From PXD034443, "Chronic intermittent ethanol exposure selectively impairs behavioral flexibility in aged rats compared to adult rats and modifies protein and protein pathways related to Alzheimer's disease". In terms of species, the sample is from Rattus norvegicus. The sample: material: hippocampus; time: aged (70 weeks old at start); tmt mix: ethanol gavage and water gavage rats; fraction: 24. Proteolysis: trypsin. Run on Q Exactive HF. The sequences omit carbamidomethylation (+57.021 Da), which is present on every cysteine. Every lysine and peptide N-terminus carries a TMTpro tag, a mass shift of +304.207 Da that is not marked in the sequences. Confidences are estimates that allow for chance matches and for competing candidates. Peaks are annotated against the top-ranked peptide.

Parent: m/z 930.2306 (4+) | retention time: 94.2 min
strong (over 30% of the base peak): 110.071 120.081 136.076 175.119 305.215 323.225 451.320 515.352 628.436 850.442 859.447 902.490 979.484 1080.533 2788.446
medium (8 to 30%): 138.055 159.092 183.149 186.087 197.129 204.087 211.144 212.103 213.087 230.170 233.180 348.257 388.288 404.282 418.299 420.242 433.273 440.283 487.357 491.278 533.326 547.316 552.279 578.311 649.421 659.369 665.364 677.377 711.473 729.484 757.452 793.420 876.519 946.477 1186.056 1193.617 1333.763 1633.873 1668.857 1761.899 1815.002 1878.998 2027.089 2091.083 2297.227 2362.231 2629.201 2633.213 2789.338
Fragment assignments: 110.07 (immonium H); 136.08 (immonium Y); 175.12 (y1); 183.15 (PI-CO internal); 186.09 (GQ internal); 211.14 (PI internal); 212.10 (PN internal); 213.09 (PD internal); 305.22 (cleaved tag); 487.36 (a2); 515.35 (b2); 552.28 (y4); 628.44 (b3); 665.36 (y5); 711.47 (b4-H2O); 729.48 (b4); 793.42 (y6); 850.44 (y7); 876.52 (b5); 979.48 (y8); 1080.53 (y9); 1193.62 (y10); 1668.86 (b12); 1815.00 (b14-CH4SO); 1879.00 (b14); 2027.09 (b16-CH4SO); 2091.08 (b16); 2362.23 (b19)
Suggested sequence: PILTM(+15.99)PNDDITHPIPDLTGYITEGQIYVDR
Confidence: 0.98
PTMs: oxidation on M5
Molecular formula: C160[13C]7H262N38[15N]2O53S
Monoisotopic mass: 3716.8932 Da
Cleavages seen: 16 of 29
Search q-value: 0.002
Source protein: V-type proton ATPase subunit B, brain isoform (Atp6v1b2, P62815)
Protein positions: 352-381
Protein's organism: Rattus norvegicus
Precursor neutral mass: 3716.893 Da